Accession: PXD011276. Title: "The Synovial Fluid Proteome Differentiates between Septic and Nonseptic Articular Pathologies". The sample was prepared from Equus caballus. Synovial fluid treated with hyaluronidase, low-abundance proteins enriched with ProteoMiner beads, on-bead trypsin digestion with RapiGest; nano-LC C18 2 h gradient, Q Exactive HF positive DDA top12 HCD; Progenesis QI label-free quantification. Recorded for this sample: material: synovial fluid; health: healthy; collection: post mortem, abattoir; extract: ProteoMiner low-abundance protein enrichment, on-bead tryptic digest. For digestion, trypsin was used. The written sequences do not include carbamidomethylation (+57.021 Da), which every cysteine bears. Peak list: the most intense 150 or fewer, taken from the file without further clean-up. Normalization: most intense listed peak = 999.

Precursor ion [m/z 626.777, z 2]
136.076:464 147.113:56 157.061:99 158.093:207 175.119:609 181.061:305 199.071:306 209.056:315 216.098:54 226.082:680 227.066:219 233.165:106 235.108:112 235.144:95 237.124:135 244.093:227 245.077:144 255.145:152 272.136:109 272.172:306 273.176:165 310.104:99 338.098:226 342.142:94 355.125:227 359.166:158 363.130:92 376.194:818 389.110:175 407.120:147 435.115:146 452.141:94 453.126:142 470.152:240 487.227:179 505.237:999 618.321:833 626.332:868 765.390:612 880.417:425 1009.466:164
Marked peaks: y1 at 175.12, y3 at 376.19, y4 at 505.24, y5 at 618.32, y6 at 765.39, y7 at 880.42, y8 at 1009.47, b2 at 244.09, y1-NH3 at 158.09, y2-NH3 at 272.14, y3-NH3 at 359.17, y4-H2O at 487.23, b2-H2O at 226.08, b2-NH3 at 227.07, b3-H2O at 355.13, b4-H2O at 470.15, a2 at 216.10, internal ED at 245.08
Possible sequences:
- ENEDFLESNR	very high
Elemental formula: C51H77N15O22; Theoretical neutral mass: 1251.5368 Da; Backbone bonds with an ion: 7 of 9; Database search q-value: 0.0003; Protein match: Ceruloplasmin (CP, F6PQ46); Position in protein: 248-257; Species: Equus caballus; Neutral mass: 1251.539 Da; Order not fixed by the main ion series: E1-N2, S8-N9